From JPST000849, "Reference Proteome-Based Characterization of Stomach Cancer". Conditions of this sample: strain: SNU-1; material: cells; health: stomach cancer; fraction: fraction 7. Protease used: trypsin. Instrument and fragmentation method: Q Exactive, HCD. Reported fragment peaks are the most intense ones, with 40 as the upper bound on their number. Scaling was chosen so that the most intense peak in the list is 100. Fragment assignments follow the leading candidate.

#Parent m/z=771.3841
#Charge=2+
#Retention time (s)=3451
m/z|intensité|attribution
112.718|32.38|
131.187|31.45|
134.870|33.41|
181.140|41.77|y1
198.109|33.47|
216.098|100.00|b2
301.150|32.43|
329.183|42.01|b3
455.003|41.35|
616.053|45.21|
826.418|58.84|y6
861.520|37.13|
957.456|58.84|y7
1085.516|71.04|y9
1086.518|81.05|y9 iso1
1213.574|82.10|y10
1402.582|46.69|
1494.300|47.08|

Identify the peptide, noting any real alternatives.
SQLQGAMQQFNQR(+6.02) (confident, 99%)

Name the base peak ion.
The m/z 216.098 peak is b2, meaning the first 2 residues (SQ), charge 1+.

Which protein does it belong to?
E3 ubiquitin-protein ligase Itchy homolog (ITCH, Q96J02), residues 405 to 417.

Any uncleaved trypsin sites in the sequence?
No.

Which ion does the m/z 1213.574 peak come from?
The identity of the m/z 1213.574 peak is y10: the last 10 residues (QGAMQQFNQR), charge 1+.